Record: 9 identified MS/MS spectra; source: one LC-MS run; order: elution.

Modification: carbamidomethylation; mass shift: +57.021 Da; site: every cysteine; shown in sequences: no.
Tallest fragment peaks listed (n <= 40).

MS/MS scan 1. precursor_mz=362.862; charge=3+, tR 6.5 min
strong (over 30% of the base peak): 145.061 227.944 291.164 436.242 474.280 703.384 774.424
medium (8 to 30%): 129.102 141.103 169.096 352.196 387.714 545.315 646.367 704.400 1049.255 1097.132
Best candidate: SGAPAGTAGGRGK, 99%
Molecular formula: C43H75N17O16
Matched intensity: 74%
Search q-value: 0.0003
Residues the ladder does not order: S1-G2, G9-K13
What each peak is: 129.102 (y1-H2O); 141.103 (internal AP-CO); 145.061 (b2); 169.096 (internal AP); 291.164 (y10 3+); 352.196 (y8 2+); 387.714 (y9 2+); 436.242 (y10 2+); 474.280 (y5); 545.315 (y6); 646.367 (y7); 703.384 (y8); 774.424 (y9)

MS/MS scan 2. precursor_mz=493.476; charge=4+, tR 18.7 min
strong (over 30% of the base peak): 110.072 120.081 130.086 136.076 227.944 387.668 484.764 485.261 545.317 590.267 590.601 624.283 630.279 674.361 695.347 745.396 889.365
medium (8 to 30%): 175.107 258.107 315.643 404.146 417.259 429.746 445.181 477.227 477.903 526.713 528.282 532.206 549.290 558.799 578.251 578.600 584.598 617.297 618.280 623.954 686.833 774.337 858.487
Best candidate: TTSRPQTFYDGSHSCAR, 90%
Molecular formula: C81H123N27O29S
Matched intensity: 39%
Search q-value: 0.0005
Organism: Heterocephalus glaber
Residues the ladder does not order: S3-F8, G11-S12, H13-R17
What each peak is: 110.072 (Imm-H); 120.081 (Imm-F); 136.076 (Imm-Y); 175.107 (a2); 315.643 (y5 2+); 387.668 (y7 2+); 445.181 (y8 2+); 526.713 (y9 2+); 590.267 (y15 3+); 590.601 (y15 3+ isotope); 623.954 (y16 3+); 624.283 (y16 3+ isotope); 630.279 (y5); 774.337 (y7); 889.365 (y8)

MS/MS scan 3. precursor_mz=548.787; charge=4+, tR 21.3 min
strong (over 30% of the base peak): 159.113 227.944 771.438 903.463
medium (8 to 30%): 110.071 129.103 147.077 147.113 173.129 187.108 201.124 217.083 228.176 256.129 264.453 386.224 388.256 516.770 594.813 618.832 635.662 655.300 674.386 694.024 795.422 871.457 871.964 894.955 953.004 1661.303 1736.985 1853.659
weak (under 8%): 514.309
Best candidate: ISSVSEAM(ox)KESKQPASQLQK, 90%
Molecular formula: C91H158N26O34S
Matched intensity: 69%
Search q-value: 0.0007
Organism: Heterocephalus glaber
Residues the ladder does not order: I1-S2, S5-E6, A7-Q13, A15-Q17, L18-Q19
What each peak is: 129.103 (y1-H2O); 147.113 (y1); 159.113 (internal SV-CO); 173.129 (a2); 187.108 (internal SV); 201.124 (b2); 217.083 (internal SE); 256.129 (internal PAS); 386.224 (y7 2+); 388.256 (y3); 635.662 (y17 3+); 674.386 (y6); 771.438 (y7); 795.422 (y14 2+); 871.457 (y16-CH4SO 2+); 871.964 (y16-CH4SO 2+ isotope); 894.955 (y16-NH3 2+); 903.463 (y16 2+); 953.004 (y17 2+)

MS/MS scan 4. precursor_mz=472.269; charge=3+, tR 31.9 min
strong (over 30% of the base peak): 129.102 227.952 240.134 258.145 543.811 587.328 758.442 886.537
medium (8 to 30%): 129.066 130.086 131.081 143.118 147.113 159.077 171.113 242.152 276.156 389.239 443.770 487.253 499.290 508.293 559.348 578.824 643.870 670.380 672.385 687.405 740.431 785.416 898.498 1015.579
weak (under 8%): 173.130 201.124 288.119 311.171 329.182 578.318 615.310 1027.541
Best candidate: AGLSAEKAQGLLEK, 99%
Molecular formula: C61H107N17O21
Matched intensity: 85%
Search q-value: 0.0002
Organism: Heterocephalus glaber
Residues the ladder does not order: G10-L11
What each peak is: 129.066 (b2); 129.102 (y1-H2O); 130.086 (y1-NH3); 131.081 (internal SA-CO); 143.118 (internal GL-CO); 147.113 (y1); 159.077 (internal SA); 171.113 (internal GL); 173.130 (internal LS-CO); 201.124 (internal LS); 242.152 (b3); 258.145 (y2-H2O); 276.156 (y2); 288.119 (internal SAE); 311.171 (b4-H2O); 329.182 (b4); 389.239 (y3); 443.770 (y8 2+); 499.290 (y9-H2O 2+); 508.293 (y9 2+); 543.811 (y10 2+); 559.348 (y5); 578.318 (y11-H2O 2+); 587.328 (y11 2+); 643.870 (y12 2+); 670.380 (y6-NH3); 672.385 (y13 2+); 687.405 (y6); 740.431 (y7-H2O); 758.442 (y7); 886.537 (y8); 1015.579 (y9)

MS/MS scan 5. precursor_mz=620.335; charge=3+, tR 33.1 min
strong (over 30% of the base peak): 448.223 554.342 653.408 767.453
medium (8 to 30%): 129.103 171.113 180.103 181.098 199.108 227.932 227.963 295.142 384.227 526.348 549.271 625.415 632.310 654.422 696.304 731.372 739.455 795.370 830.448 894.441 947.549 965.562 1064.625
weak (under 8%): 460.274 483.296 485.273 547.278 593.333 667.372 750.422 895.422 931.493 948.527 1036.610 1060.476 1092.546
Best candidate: IRVNAVNPTVVM(ox)TPM(ox)GK, 99%
Molecular formula: C79H139N23O24S2
Matched intensity: 81%
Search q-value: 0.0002
Residues the ladder does not order: I1-N4, P8-T9, P14-K17
What each peak is: 129.103 (y1-H2O); 171.113 (internal AV); 181.098 (internal PT-H2O); 199.108 (internal PT); 384.227 (b7 2+); 448.223 (y4); 483.296 (b4); 485.273 (y5-CH4SO); 526.348 (a5); 549.271 (y5); 554.342 (b5); 625.415 (a6); 632.310 (y6-CH4SO); 653.408 (b6); 696.304 (y6); 731.372 (y7-CH4SO); 739.455 (a7); 750.422 (b7-NH3); 767.453 (b7); 795.370 (y7); 830.448 (y8-CH4SO); 894.441 (y8); 931.493 (y9-CH4SO); 947.549 (b9-H2O); 948.527 (b9-NH3); 965.562 (b9); 1064.625 (b10); 1092.546 (y10)

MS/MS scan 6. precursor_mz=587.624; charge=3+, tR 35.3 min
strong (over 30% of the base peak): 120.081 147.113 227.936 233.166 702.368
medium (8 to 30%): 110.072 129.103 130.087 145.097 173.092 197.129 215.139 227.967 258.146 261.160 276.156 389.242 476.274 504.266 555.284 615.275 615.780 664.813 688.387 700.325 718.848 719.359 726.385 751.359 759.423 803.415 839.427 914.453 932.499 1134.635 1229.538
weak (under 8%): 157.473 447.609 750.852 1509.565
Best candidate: FLTAVNM(ox)EHPESLEK, 99%
Molecular formula: C77H121N19O26S
Matched intensity: 63%
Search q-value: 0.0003
Organism: Heterocephalus glaber
Residues the ladder does not order: F1-L2, N6-E8, P10-E11
What each peak is: 110.072 (Imm-H); 120.081 (Imm-F); 129.103 (y1-H2O); 130.087 (y1-NH3); 145.097 (internal TA-CO); 147.113 (y1); 173.092 (internal TA); 197.129 (internal LT-H2O); 215.139 (internal LT); 233.166 (a2); 258.146 (y2-H2O); 261.160 (b2); 276.156 (y2); 389.242 (y3); 476.274 (y4); 615.275 (y10 2+); 615.780 (y10 2+ isotope); 664.813 (y11 2+); 700.325 (y12 2+); 702.368 (y6); 750.852 (y13 2+); 839.427 (y7); 1229.538 (y10)

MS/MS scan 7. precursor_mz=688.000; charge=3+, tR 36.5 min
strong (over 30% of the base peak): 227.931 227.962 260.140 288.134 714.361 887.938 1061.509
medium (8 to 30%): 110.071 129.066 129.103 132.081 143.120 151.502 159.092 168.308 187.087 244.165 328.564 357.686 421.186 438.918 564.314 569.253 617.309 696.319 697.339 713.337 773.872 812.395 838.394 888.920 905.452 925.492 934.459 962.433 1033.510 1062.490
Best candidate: TWVEENRASFQPPVCNK, 90%
Molecular formula: C90H136N26O28S
Matched intensity: 50%
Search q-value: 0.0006
Organism: Heterocephalus glaber
Residues the ladder does not order: T1-W2, E5-Q11, P13-V14, C15-K17
What each peak is: 129.103 (y1-H2O); 159.092 (Imm-W); 260.140 (a2); 288.134 (b2); 357.686 (y6 2+); 421.186 (y3); 617.309 (y5); 697.339 (y6-NH3); 714.361 (y6); 773.872 (y13 2+); 812.395 (b14-H2O 2+); 838.394 (y14 2+); 887.938 (y15 2+)

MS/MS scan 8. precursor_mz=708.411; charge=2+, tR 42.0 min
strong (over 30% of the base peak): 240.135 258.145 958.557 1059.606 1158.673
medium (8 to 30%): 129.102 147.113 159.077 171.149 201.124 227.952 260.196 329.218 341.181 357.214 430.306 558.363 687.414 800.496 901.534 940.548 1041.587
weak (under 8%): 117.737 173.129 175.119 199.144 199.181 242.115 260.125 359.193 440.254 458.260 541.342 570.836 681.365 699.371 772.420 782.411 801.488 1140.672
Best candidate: GTVVTGTLEQGILK, 99%
Molecular formula: C62H110N16O21
Matched intensity: 87%
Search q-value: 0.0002
Residues the ladder does not order: G1-T2, L8-E9, G11-I12
What each peak is: 129.102 (y1-H2O); 147.113 (y1); 159.077 (b2); 171.149 (internal VV-CO); 173.129 (internal TV-CO); 199.144 (internal VV); 201.124 (internal TV); 240.135 (b3-H2O); 242.115 (internal TGT-H2O); 258.145 (b3); 260.125 (internal TGT); 260.196 (y2); 329.218 (a4); 357.214 (b4); 359.193 (internal VTGT); 430.306 (y4); 440.254 (b5-H2O); 458.260 (b5); 541.342 (y5-NH3); 558.363 (y5); 570.836 (y11-H2O 2+); 800.496 (y7); 901.534 (y8); 940.548 (y9-H2O); 958.557 (y9); 1041.587 (y10-H2O); 1059.606 (y10); 1140.672 (y11-H2O); 1158.673 (y11)

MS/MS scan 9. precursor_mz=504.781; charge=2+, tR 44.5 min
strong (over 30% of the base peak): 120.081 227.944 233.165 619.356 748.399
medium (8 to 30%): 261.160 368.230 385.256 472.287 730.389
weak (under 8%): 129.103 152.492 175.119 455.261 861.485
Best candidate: FIEFSPLR, 99%
Molecular formula: C49H73N11O12
Matched intensity: 88%
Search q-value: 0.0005
Residues the ladder does not order: P6-L7
What each peak is: 120.081 (Imm-F); 175.119 (y1); 233.165 (a2); 261.160 (b2); 368.230 (y3-NH3); 385.256 (y3); 455.261 (y4-NH3); 472.287 (y4); 619.356 (y5); 730.389 (y6-H2O); 748.399 (y6); 861.485 (y7)

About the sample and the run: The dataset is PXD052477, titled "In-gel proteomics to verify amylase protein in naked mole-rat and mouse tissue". Species listed for the study: Mus musculus and Heterocephalus glaber. The study asks how naked mole-rat hearts handle glycogen under anoxia and whether amylase protein is present in naked mole-rat and mouse organs. Heart, liver and brain homogenates from both species were separated by SDS-PAGE, and bands in the expected amylase size ranges were excised and analysed by proteomics to verify amylase. The sample: extract: in-gel tryptic digest. The proteins were cleaved with trypsin. MS instrument: Orbitrap Exploris 480 | fragmentation: HCD.